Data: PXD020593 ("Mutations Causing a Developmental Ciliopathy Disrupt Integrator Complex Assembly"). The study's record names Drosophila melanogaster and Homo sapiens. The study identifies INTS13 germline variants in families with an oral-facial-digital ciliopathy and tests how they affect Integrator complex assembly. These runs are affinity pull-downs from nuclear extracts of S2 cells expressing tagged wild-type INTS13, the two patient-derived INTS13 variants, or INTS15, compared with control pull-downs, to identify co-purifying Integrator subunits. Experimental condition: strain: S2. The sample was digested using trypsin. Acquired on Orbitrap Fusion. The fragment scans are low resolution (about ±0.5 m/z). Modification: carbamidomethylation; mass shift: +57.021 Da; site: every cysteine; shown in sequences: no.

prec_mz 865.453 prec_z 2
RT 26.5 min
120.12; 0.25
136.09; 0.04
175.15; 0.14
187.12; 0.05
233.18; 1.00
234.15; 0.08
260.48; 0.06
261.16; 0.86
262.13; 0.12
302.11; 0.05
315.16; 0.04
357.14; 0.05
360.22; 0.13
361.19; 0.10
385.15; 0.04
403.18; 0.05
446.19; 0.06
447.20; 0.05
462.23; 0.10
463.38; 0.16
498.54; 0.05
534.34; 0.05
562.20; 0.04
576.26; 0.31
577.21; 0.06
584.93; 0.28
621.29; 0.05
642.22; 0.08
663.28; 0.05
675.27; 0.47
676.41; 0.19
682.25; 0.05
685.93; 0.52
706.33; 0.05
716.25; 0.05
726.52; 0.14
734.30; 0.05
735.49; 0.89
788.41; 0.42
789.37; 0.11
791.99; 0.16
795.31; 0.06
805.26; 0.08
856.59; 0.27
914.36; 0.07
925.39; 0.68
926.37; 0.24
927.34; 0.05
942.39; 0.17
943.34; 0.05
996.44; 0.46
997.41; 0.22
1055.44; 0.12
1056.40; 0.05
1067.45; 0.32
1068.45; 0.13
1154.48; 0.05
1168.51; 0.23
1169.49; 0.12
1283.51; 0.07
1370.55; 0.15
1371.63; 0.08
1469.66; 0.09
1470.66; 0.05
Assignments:
175.15 → y1
233.18 → a2
261.16 → b2
360.22 → b3
447.20 → b4
462.23 → y3
463.38 → y7^2+
562.20 → b5
576.26 → y4
577.21 → y4 isotope
584.93 → y10^2+
642.22 → y11^2+
663.28 → b6
675.27 → y5
676.41 → y5 isotope
685.93 → y12^2+
706.33 → a7
716.25 → b7-H2O
726.52 → y13-H2O^2+
734.30 → b7
735.49 → y13^2+
788.41 → y6
789.37 → y6 isotope
791.99 → y14^2+
805.26 → b8
856.59 → precursor-H2O^2+
914.36 → a9
925.39 → y7
926.37 → y7 isotope
942.39 → b9
943.34 → b9 isotope
996.44 → y8
997.41 → y8 isotope
1055.44 → b10
1056.40 → b10 isotope
1067.45 → y9
1068.45 → y9 isotope
1154.48 → b11
1168.51 → y10
1169.49 → y10 isotope
1283.51 → y11
1370.55 → y12
1371.63 → y12 isotope
1469.66 → y13
1470.66 → y13 isotope
Best candidate: FIVSDTAAHIVNTWR
Reliability: 0.99
Mods: none; Formula: C79H120N22O22; Calculated mass: 1728.8948 Da; Intensity explained: 89%; Bonds covered: 13 of 14; Protein: Protein asunder (Asun, Q9VEX5); Location: 87-101; Species: Drosophila melanogaster; Precursor neutral mass: 1728.891 Da; Stretches of unproven order: T13-W14